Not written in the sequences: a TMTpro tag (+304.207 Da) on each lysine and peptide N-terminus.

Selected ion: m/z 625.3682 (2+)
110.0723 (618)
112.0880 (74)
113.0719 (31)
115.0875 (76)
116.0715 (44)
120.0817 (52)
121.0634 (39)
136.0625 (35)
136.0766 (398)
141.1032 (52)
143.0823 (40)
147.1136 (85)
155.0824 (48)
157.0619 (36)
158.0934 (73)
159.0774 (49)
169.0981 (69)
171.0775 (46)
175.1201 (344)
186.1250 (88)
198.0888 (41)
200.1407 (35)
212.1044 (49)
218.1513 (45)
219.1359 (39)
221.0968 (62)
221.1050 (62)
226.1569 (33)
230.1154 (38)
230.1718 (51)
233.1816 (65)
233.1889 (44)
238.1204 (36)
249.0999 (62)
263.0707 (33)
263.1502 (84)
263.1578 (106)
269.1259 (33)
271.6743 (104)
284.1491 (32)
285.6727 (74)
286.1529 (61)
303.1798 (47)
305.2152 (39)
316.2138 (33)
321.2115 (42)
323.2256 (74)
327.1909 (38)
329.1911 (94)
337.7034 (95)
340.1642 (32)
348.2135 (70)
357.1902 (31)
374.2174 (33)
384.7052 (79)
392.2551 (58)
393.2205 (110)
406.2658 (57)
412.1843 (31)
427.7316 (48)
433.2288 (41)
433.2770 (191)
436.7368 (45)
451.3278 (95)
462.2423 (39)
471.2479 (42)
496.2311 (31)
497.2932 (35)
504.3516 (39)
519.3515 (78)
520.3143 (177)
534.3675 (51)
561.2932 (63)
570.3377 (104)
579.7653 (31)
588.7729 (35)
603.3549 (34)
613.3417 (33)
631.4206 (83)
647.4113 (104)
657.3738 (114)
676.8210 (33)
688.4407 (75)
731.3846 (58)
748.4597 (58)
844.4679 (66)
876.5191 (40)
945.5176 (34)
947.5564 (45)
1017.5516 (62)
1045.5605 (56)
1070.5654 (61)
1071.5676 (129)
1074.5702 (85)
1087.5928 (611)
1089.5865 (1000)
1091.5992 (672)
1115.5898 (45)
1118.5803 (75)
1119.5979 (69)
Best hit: TIQTQAQR (confidence 85%)
Chemical formula: C46[13C]7H93N15[15N]2O17; Calculated monoisotopic mass: 1248.7111 Da; Share of listed intensity explained: 13%; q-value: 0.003; From protein: RNA polymerase II-associated factor 1 homolog (Paf1, Q8K2T8); Protein positions: 4-11; Neutral mass: 1248.722 Da; Specificity: one end was not made by the enzyme; Order not fixed by the main ion series: none
Peak assignments: 175.1201 [y1], 647.4113 [b3], 519.3515 [b2], 112.0880 [imm R-NH3], 158.0934 [y1-NH3], 844.4679 [y7], 286.1529 [y2-NH3], 748.4597 [b4], 731.3846 [y6], 406.2658 [b1], 303.1798 [y2], 947.5564 [b6], 876.5191 [b5], 305.2152 [intact tag], 374.2174 [y3], 357.1902 [y3-NH3]

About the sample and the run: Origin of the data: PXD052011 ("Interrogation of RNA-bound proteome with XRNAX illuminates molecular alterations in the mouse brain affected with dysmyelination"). The biological material was derived from Mus musculus. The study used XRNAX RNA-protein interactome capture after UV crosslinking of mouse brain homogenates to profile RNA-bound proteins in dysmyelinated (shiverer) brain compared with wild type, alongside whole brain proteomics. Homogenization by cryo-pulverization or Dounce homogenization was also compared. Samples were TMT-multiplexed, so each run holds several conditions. Sample details: material: whole brain. Cleaved with trypsin. Recorded with HCD fragmentation (instrument: Q Exactive HF-X).